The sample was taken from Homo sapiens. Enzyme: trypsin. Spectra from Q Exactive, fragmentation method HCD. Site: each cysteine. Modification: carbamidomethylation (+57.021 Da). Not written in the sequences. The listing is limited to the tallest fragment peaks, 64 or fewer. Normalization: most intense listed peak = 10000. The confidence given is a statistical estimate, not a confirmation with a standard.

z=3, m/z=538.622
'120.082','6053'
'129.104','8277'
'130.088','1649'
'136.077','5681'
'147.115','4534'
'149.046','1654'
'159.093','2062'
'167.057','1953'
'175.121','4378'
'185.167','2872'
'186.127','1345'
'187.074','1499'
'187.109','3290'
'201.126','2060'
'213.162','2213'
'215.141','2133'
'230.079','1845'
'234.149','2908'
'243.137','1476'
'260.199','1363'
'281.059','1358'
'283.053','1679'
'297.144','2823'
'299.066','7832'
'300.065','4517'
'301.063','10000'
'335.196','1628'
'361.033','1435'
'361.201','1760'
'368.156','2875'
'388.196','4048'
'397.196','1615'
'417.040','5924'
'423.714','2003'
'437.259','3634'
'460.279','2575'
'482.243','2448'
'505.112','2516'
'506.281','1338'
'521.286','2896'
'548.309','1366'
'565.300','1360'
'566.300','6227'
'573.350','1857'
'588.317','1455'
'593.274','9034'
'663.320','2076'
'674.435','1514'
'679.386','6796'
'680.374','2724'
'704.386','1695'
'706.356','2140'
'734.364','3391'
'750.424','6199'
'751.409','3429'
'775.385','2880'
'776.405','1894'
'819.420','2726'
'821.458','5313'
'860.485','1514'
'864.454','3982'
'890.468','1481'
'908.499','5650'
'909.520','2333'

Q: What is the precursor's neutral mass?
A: 1612.844 Da, found by subtracting 1.00728 from the m/z and multiplying the difference by 3.

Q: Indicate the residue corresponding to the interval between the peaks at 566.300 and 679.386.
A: Taking the difference yields 113.086, in agreement with leucine or isoleucine (L/I), residue mass 113.084.

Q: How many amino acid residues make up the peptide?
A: Its length is 14 residues.

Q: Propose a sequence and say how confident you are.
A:
- HTEPQLSAALEYVR (firm, 99%)

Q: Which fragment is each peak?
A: 593.274 (b5); 679.386 (y5); 566.300 (y4); 750.424 (y6); 136.077 (Y immonium); 908.499 (y8); 821.458 (y7); 175.121 (y1); 388.196 (b7-H2O++); 437.259 (y3); 775.385 (b7-H2O); 368.156 (b3); 297.144 (b5++); 706.356 (b6); 423.714 (b8-H2O++); 397.196 (b7++)

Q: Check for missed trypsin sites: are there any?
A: None present.

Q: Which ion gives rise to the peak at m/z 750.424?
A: The m/z 750.424 peak is y6, meaning the last 6 residues (ALEYVR), charge 1+.

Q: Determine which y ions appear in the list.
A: y1, y3, y4, y5, y6, y7 and y8.

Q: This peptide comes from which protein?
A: Glutamine--tRNA ligase (QARS1, P47897), residues 82 to 95.